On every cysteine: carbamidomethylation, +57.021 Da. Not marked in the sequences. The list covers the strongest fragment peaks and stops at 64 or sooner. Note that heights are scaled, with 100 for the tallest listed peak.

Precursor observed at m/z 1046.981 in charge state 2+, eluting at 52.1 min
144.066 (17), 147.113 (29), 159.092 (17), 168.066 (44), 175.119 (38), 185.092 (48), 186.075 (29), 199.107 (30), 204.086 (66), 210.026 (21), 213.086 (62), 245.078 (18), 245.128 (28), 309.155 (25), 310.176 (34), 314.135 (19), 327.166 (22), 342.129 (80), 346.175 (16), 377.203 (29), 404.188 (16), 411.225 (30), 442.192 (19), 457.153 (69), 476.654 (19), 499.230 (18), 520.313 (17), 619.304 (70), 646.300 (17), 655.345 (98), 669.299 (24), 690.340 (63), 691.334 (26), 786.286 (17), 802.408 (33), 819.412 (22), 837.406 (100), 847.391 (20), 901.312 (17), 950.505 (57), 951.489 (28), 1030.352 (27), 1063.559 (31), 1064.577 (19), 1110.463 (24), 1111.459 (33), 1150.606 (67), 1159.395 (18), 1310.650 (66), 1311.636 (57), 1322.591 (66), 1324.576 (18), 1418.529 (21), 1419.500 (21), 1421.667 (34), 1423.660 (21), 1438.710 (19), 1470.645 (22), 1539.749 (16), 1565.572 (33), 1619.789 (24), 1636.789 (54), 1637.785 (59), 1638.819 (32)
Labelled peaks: 147.113 [y1+ +K] | 377.203 [y3+ +TE] | 619.304 [y5+ +NQ] | 690.340 [y6+ +A] | 837.406 [y7+ +F] | 950.505 [y8+ +L] | 1063.559 [y9+ +L] | 1150.606 [y10+ +S] | 1310.650 [y11+ +C] | 1438.710 [y12+ +Q] | 1539.749 [y13+ +T] | 1636.789 [y14+ +P] | 213.086 [b2+ +DP] | 342.129 [b3+ +E] | 457.153 [b4+ +D] | 819.412 [y7-H2O+] | 1421.667 [y12-NH3+] | 1619.789 [y14-NH3+] | 185.092 [a2+] | 314.135 [a3+] | 199.107 [internal-PT] | 245.078 [internal-ED] | 309.155 [internal-PTQ-H2O] | 327.166 [internal-PTQ] | 442.192 [internal-DPTQ] | 1637.785 [y14+ 13C]
Proposed sequence: DPEDPTQCSLLFANQTEK
Confidence in the match: 99%
Mods: only the fixed ones; Formula: C88H137N23O34S; Calculated mass: 2091.9419 Da; Explained intensity: 51%; Bonds covered: 14 of 17; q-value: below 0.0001; Observed mass: 2091.947 Da

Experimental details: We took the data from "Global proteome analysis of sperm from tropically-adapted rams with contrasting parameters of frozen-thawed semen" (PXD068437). Material from Ovis aries was analysed. Experimental condition: strain: hair sheep. The protein sample was treated with trypsin for digestion. MS/MS acquired on Q Exactive Plus.